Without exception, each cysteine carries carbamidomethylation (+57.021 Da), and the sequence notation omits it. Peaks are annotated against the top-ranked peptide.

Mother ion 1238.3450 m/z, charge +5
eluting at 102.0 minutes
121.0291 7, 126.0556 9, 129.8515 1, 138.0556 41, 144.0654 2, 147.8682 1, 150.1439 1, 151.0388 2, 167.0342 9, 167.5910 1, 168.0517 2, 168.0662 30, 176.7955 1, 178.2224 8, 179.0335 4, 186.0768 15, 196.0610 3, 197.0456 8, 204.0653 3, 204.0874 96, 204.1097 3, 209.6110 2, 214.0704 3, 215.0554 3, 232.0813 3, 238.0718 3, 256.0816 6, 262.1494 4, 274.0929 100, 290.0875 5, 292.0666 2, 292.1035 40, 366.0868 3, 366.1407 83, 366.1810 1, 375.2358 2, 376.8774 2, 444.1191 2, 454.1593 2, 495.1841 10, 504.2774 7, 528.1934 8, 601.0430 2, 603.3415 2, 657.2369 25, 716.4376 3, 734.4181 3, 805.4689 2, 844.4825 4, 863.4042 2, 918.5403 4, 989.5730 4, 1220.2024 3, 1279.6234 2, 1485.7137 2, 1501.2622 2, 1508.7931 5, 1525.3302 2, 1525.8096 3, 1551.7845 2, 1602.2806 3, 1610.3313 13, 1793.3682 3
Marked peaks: y2 = 262.1494, y3 = 375.2358, y4 = 504.2774, y5 = 603.3415, y6 = 716.4376, y7 = 844.4825, b7 = 734.4181, b8 = 805.4689, b9 = 918.5403, b10 = 989.5730, oxonium HexNAc fragment = 138.0556, oxonium HexNAc fragment = 144.0654, oxonium HexNAc-2H2O = 168.0662, oxonium HexNAc-H2O = 186.0768, oxonium HexNAc = 204.0874, oxonium NeuAc-H2O = 274.0929, oxonium NeuAc = 292.1035, oxonium HexHexNAc = 366.1407, oxonium Hex2HexNAc = 528.1934, oxonium HexHexNAcNeuAc = 657.2369, Y0²⁺ = 1508.7931, Y1²⁺ = 1610.3313
Match: VVHAVEVALATFNAESNGSYLQLVEISR carrying about 3171 Da of N-glycan of unsettled composition
Confidence: 90%
Observed mass: 6186.689 Da

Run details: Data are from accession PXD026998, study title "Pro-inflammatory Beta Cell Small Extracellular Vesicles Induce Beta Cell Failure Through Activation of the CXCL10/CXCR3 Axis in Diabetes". The biological source of the sample is Mus musculus. Protein cleavage by trypsin. Fragmentation was carried out by HCD, with Orbitrap Fusion Lumos as the instrument.